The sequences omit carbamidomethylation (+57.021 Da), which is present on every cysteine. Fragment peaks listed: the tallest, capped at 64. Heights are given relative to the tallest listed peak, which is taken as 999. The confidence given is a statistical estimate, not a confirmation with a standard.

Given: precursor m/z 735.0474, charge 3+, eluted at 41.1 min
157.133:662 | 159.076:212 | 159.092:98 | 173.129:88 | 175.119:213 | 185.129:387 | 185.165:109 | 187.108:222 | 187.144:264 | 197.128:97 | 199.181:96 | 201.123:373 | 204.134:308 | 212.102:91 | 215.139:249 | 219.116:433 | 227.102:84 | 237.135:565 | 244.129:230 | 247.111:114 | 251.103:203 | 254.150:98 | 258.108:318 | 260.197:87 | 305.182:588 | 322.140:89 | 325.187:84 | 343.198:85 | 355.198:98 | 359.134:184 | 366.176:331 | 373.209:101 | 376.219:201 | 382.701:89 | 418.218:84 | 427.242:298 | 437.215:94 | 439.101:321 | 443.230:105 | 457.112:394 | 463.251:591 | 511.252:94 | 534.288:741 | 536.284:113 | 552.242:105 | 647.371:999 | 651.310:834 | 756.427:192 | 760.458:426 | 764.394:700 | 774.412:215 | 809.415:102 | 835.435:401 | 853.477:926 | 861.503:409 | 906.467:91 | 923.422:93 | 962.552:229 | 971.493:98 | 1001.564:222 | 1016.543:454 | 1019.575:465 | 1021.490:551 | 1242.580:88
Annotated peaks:
204.134 y2
305.182 y3
376.219 y4
463.251 y5
534.288 y6
647.371 y7
760.458 y8
861.503 y9
962.552 y10
1019.575 y11
237.135 b2
366.176 b3
212.102 b4(2+)
536.284 b5
651.310 b6
764.394 b7
382.701 b7(2+)
835.435 b8
418.218 b8(2+)
906.467 b9
1021.490 b10
511.252 b10(2+)
187.108 y2-NH3
1001.564 y11-H2O
157.133 int(IA-CO)
159.076 int(GT)
185.129 int(IA)
187.144 int(TI-CO)
197.128 int(TI-H2O)
215.139 int(TI)
258.108 int(AAD)
322.140 int(YGT)
343.198 int(LASA)
373.209 int(GTTI)
437.215 int(HEGI)
Shortlist:
  VHEGIDIAADYGTTILASATGK, probability 0.99
PTMs: none
Elemental formula: C96H155N25O34
Monoisotopic mass: 2202.1168 Da
Matched intensity: 67%
Protein: Peptidase M23 (Cthe_1757, A3DG99)
Residues: 208-229
Organism: Acetivibrio thermocellus
Measured neutral mass: 2202.120 Da
Stretches of unproven order: V1-H2, G21-K22

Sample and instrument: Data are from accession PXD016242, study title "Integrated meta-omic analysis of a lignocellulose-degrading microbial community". The sample: organism: SEM1b microbial consortium (Ruminiclostridium thermocellum, Coprothermobacter proteolyticus, Methanothermobacter thermautotrophicus and others); material: cells from culture; medium: spruce cellulose medium; time: 13 h. Digest: trypsin. Setup: Q Exactive, HCD.